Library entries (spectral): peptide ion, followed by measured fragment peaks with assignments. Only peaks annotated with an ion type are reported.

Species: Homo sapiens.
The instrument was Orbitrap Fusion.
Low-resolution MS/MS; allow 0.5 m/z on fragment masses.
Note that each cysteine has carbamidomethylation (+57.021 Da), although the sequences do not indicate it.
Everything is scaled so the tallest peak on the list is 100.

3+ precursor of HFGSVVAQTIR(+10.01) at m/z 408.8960
120.12	24	Imm-F
167.04	21	y1-H2O
185.09	91	y1
200.14	29	y3^2
215.11	26	b4^2
257.11	39	a2
280.17	24	y2-H2O
285.08	75	b2
298.23	23	y2
324.17	23	b3-H2O
342.15	22	b3
381.19	23	y3-H2O
399.20	56	y3
411.14	56	b4-H2O
412.17	14	b4-H2O iso1
429.14	50	b4
510.25	92	b5-H2O or y4-NH3
527.31	59	y4
528.20	65	b5
529.28	14	b5 iso1
581.27	15	y5-NH3
598.32	100	y5
599.32	37	y5 iso1
627.34	15	b6
Confidence: 99%

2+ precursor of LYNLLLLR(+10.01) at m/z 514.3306
136.05	86	Imm-Y
185.12	23	y1
249.11	62	a2
277.16	14	b2
280.19	7	y2-H2O
298.15	9	y2
391.17	13	b3
392.14	4	b3 iso1
393.26	6	y3-H2O
411.32	19	y3
524.37	36	y4
525.33	8	y4 iso1
637.46	27	y5
638.43	7	y5 iso1
733.43	3	y6-H2O
734.44	10	y6-NH3
751.50	100	y6
752.46	38	y6 iso1
897.55	7	y7-NH3
898.53	3	y7-NH3 iso1
914.54	31	y7
915.53	15	y7 iso1
Confidence: 99%

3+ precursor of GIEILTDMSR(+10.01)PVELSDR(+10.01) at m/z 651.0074
171.05	43	b2
185.06	49	y1
300.18	41	y2 or b3
500.18	14	y4
539.89	14	y9^2
605.17	58	y10^2
662.71	29	y11^2
713.20	82	y12^2
769.70	96	y13^2
825.43	41	y7
826.52	100	y14^2 or b15^2
890.69	93	y15^2
Confidence: 99%